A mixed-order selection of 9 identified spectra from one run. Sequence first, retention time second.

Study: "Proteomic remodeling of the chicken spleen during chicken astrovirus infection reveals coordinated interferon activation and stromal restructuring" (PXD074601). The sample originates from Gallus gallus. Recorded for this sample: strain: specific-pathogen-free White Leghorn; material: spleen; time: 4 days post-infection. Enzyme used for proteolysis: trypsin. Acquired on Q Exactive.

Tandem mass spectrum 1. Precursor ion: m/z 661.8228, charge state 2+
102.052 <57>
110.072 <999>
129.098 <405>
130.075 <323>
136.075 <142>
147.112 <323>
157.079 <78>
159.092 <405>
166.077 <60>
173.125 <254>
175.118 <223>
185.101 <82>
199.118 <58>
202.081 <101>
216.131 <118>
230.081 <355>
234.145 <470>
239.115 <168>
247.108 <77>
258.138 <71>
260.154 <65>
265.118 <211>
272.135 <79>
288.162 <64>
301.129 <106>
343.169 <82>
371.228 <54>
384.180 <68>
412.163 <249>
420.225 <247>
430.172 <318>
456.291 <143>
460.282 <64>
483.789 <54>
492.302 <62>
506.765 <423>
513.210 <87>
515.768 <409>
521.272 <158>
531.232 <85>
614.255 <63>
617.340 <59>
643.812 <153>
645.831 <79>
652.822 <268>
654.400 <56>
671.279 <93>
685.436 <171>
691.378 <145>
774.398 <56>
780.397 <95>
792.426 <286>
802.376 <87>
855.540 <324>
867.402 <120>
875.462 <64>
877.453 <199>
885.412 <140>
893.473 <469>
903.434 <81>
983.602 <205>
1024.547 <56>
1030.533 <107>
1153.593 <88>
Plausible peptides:
#1 EYHTTGLTWSK - 99%
Matched peaks: immonium H = 110.072; immonium Y = 136.075; y1 = 147.112; immonium W = 159.092; y2 = 234.145; int. HT = 239.115; a2 = 265.118; int. YH = 301.129; b3-H2O = 412.163; y3 = 420.225; b3 = 430.172; y9-H2O(2+) = 506.765; b4-H2O = 513.210; y9(2+) = 515.768; y4 = 521.272; b5-H2O = 614.255; precursor-H2O(2+) = 652.822; b6-H2O = 671.279; y6 = 691.378; y7 = 792.426; b7 = 802.376; y8-H2O = 875.462; b8-H2O = 885.412; y8 = 893.473; y9 = 1030.533
tR = 55.0 min

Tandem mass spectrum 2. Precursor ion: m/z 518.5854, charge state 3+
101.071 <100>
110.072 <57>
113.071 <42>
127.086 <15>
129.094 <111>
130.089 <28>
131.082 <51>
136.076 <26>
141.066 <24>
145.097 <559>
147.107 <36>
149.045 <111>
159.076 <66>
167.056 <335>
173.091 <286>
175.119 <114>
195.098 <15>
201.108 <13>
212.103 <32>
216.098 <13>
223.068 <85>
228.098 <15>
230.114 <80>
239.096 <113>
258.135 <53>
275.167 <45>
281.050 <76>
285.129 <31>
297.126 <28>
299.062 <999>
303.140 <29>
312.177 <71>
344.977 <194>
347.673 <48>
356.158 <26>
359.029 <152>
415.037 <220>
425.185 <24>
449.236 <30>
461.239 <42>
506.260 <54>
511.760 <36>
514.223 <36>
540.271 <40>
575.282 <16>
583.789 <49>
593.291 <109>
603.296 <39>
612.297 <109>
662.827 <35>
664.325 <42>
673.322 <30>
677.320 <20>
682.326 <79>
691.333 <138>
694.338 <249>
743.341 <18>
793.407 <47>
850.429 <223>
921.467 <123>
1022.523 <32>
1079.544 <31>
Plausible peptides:
#1 TAGTGSGTAGVTSGHHR - 99%
Matched peaks: immonium H = 110.072; int. GT-CO = 131.082; int. GT-H2O = 141.066; a2 = 145.097; int. GT = 159.076; b2 = 173.091; y1 = 175.119; b3-H2O = 212.103; int. GTG = 216.098; b3 = 230.114; y2 = 312.177; y6(2+) = 347.673; y3 = 449.236; y9(2+) = 461.239; y4 = 506.260; y10(2+) = 511.760; b7-H2O = 514.223; y11(2+) = 540.271; y5-H2O = 575.282; y12(2+) = 583.789; y5 = 593.291; y13-H2O(2+) = 603.296; y13(2+) = 612.297; y14(2+) = 662.827; y15-H2O(2+) = 682.326; y15(2+) = 691.333; y6 = 694.338; y7 = 793.407; y8 = 850.429; y9 = 921.467; y10 = 1022.523; y11 = 1079.544
tR = 16.9 min

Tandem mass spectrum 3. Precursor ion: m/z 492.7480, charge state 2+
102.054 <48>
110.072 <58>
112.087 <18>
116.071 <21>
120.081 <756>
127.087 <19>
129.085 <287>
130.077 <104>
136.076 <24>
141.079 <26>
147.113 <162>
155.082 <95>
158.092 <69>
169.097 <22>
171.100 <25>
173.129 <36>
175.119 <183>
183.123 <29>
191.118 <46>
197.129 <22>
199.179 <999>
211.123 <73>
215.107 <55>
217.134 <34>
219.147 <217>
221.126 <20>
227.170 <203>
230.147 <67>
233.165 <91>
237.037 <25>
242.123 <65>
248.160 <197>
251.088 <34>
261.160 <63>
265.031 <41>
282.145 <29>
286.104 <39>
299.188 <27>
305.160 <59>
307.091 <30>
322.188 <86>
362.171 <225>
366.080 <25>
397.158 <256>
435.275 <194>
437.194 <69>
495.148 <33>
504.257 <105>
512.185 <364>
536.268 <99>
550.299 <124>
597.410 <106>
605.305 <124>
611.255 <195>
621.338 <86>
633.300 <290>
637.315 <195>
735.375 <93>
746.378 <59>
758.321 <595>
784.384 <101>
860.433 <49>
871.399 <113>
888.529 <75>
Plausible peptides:
#1 IIFVDC[Methylthio]TK - 99%
Matched peaks: immonium F = 120.081; y1 = 147.113; a2 = 199.179; y2-H2O = 230.147; int. IF-CO = 233.165; int. DC[Methylthio]-CO = 237.037; y2 = 248.160; int. IF = 261.160; int. DC[Methylthio] = 265.031; int. FVD = 362.171; int. DC[Methylthio]T = 366.080; y3 = 397.158; y4 = 512.185; y5 = 611.255; y6 = 758.321; y7 = 871.399
tR = 100.7 min

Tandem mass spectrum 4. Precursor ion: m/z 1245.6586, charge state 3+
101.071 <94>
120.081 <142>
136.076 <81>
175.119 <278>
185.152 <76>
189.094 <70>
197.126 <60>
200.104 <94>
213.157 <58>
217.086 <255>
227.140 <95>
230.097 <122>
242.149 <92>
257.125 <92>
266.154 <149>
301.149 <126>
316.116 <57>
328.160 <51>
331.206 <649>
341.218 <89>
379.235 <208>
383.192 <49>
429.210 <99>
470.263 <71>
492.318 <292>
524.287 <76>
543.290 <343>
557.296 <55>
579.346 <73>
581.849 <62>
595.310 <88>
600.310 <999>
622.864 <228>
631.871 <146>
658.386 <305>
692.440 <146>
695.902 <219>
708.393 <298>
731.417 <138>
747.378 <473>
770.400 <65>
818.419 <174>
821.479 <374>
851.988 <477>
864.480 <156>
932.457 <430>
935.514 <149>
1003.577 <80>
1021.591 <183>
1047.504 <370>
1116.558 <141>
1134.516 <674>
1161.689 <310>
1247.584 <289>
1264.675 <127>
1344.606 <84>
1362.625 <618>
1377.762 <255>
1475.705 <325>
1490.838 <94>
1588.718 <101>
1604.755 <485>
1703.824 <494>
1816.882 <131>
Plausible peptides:
#1 SEIPPALISLGDALITAGAQLVELDLSDNAFGPDGVR - 99%
Matched peaks: immonium Q = 101.071; immonium F = 120.081; y1 = 175.119; int. AQ = 200.104; int. LV = 213.157; b2 = 217.086; int. QL = 242.149; int. GAQ = 257.125; int. TAGA = 301.149; int. AGAQ = 328.160; y3 = 331.206; int. QLV = 341.218; int. IPPA = 379.235; y4-NH3 = 429.210; int. QLVE = 470.263; int. PPALI = 492.318; y5 = 543.290; int. PPALIS = 579.346; b6 = 595.310; y6 = 600.310; b7 = 708.393; y7 = 747.378; y8 = 818.419; b8 = 821.479; y9 = 932.457; b10-H2O = 1003.577; b10 = 1021.591; y11 = 1134.516; y12 = 1247.584; b13 = 1264.675; y13-H2O = 1344.606; y13 = 1362.625; b14 = 1377.762; y14 = 1475.705; b15 = 1490.838; y15 = 1604.755; y16 = 1703.824; y17 = 1816.882
tR = 172.5 min

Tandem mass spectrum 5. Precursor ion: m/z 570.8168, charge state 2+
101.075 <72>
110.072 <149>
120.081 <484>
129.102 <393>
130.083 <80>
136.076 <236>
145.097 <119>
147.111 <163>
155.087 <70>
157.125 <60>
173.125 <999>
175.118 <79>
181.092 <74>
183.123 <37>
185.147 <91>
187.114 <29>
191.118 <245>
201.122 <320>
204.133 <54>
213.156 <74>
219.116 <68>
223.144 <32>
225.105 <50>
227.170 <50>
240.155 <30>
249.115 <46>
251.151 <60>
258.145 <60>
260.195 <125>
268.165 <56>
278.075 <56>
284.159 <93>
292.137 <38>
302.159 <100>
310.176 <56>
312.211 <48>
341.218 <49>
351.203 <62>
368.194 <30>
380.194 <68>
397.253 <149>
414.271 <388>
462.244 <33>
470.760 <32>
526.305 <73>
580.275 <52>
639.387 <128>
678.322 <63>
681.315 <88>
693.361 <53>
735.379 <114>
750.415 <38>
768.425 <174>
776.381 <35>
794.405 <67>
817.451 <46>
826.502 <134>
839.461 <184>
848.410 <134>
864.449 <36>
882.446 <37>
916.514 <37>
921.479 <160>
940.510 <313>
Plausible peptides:
#1 SLTAEIEHLK - 99%
Matched peaks: immonium H = 110.072; y1-H2O = 129.102; y1 = 147.111; b2 = 201.122; y2 = 260.195; b3-H2O = 284.159; int. IEH = 380.194; y3 = 397.253; y8-NH3(2+) = 462.244; y8(2+) = 470.760; y4 = 526.305; y5 = 639.387; y6-H2O = 750.415; y6 = 768.425; y7 = 839.461; y8 = 940.510
tR = 73.7 min

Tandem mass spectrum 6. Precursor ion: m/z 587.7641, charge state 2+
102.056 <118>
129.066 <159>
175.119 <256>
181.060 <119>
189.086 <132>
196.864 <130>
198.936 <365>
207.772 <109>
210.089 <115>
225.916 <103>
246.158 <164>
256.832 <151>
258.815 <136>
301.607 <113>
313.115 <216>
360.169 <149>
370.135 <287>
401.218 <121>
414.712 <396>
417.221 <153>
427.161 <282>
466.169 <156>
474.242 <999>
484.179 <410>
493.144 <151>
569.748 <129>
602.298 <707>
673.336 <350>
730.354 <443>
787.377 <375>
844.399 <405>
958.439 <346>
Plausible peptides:
#1 ESGGGGGAQGGGGAR - 99%
Matched peaks: a1 = 102.056; int. GA = 129.066; y1 = 175.119; a2 = 189.086; y2 = 246.158; b4-H2O = 313.115; b5-H2O = 370.135; y5 = 417.221; b6-H2O = 427.161; y6 = 474.242; b7-H2O = 484.179; y7 = 602.298; y8 = 673.336; y9 = 730.354; y10 = 787.377; y11 = 844.399; y13 = 958.439
tR = 12.2 min

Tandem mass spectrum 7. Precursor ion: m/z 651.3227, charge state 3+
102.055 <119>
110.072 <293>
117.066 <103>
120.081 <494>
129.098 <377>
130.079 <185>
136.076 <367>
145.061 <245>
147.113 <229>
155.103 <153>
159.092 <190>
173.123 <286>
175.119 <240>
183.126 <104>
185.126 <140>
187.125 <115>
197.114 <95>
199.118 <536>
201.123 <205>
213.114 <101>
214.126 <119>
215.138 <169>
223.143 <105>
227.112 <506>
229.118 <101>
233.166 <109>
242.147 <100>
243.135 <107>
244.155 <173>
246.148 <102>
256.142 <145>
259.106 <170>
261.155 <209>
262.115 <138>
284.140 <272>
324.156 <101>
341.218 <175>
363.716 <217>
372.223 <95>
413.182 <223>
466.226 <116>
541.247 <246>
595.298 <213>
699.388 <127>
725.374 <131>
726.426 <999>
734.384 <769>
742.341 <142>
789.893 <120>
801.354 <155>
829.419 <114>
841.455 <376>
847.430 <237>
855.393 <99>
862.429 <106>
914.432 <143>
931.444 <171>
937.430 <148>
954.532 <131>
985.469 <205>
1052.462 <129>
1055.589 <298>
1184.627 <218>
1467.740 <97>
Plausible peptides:
#1 SGNPEPWETIDPTRPQK - 99%
Matched peaks: immonium E = 102.055; a2 = 117.066; b2 = 145.061; y1 = 147.113; immonium W = 159.092; b3 = 259.106; int. PEP = 324.156; y6(2+) = 363.716; y3 = 372.223; int. EPW = 413.182; y12-H2O(2+) = 725.374; y6 = 726.426; y12(2+) = 734.384; int. PWETID = 742.341; y13-H2O(2+) = 789.893; y7 = 841.455; y14(2+) = 847.430; y8 = 954.532; y9 = 1055.589; y10 = 1184.627; y12 = 1467.740
tR = 78.6 min

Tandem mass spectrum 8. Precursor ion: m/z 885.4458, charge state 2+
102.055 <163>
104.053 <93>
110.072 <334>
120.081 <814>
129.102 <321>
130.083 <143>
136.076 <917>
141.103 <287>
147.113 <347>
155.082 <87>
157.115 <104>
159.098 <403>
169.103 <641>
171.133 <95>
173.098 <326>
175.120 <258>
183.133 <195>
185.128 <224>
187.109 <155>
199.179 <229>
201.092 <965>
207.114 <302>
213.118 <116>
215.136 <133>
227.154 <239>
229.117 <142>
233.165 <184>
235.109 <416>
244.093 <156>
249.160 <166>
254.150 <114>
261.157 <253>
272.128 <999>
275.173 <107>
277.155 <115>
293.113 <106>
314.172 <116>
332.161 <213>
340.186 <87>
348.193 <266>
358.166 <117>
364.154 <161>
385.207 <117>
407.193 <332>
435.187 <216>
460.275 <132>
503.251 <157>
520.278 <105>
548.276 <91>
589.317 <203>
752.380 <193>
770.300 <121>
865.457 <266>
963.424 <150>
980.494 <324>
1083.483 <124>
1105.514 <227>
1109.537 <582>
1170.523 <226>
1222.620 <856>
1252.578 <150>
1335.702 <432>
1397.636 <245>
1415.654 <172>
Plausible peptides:
#1 AEAYLLEDLYEEAIK - 99%
Matched peaks: immonium E = 102.055; y1-H2O = 129.102; immonium Y = 136.076; y1 = 147.113; b3 = 272.128; int. EAI = 314.172; int. AYL = 348.193; a4 = 407.193; b4 = 435.187; y4 = 460.275; a5 = 520.278; b5 = 548.276; y5 = 589.317; y6 = 752.380; y7 = 865.457; y8 = 980.494; y9 = 1109.537; y10 = 1222.620; y11 = 1335.702
tR = 159.1 min

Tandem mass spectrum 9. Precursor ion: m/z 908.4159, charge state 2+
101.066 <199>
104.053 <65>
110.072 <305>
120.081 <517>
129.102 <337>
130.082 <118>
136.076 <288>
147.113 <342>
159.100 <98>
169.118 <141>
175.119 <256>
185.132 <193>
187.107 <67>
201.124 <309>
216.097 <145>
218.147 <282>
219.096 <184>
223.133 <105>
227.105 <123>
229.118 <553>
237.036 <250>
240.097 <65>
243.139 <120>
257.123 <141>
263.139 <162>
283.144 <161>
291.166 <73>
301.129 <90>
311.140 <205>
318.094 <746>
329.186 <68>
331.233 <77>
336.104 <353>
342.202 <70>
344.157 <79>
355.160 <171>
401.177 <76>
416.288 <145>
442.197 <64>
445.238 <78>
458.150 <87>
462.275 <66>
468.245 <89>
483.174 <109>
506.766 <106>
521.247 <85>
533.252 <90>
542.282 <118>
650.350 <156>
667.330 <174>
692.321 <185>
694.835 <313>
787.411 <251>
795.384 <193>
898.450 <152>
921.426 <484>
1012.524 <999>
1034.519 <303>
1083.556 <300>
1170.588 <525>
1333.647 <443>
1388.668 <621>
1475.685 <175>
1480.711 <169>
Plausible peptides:
#1 C[Methylthio]SVFYSAPQHSTMLAK - 99%
Matched peaks: immonium M = 104.053; immonium H = 110.072; immonium F = 120.081; y1-H2O = 129.102; immonium Y = 136.076; y1 = 147.113; int. SV = 187.107; y2-NH3 = 201.124; y2 = 218.147; b2 = 237.036; int. FY-CO = 283.144; int. FY = 311.140; b3-H2O = 318.094; y3 = 331.233; b3 = 336.104; y4 = 462.275; b4 = 483.174; y9(2+) = 506.766; y10(2+) = 542.282; y6 = 650.350; y12(2+) = 667.330; y7 = 787.411; y8-NH3 = 898.450; y9 = 1012.524; y10 = 1083.556; y11 = 1170.588; y12 = 1333.647; y13 = 1480.711
tR = 81.2 min